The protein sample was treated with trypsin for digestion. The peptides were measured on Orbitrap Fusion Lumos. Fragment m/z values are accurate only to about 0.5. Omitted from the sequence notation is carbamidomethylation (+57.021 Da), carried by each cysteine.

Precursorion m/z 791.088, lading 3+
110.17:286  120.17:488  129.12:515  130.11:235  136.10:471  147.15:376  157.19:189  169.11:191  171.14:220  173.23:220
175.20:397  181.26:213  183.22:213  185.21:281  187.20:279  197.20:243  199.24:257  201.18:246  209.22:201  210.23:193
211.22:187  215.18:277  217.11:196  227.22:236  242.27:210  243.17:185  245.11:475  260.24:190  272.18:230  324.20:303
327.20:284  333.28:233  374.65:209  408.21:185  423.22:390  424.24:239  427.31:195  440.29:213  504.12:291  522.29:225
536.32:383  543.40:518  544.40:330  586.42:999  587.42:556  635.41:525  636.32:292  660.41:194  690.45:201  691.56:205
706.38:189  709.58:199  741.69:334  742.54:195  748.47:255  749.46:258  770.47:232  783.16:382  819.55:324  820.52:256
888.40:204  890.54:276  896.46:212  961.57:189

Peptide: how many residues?
The peptide is 21 residues long.

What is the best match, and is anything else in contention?
* AHDVIVIAAPM(ox)YNFNIPTQLK (confidence 0.99)

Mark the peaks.
110.17 is imm H, 120.17 is imm F, 129.12 is y(1)-18, 136.10 is imm Y, 147.15 is y(1), 209.22 is b(2), 242.27 is y(2)-18, 260.24 is y(2), 324.20 is b(3), 423.22 is b(4), 536.32 is b(5), 586.42 is y(5), 635.41 is b(6), 706.38 is b(13)^2, 741.69 is y(12)^2, 748.47 is b(7), 819.55 is b(8), 890.54 is b(9)

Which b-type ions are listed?
b2, b3, b4, b5, b6, b7, b8, b9 and b13.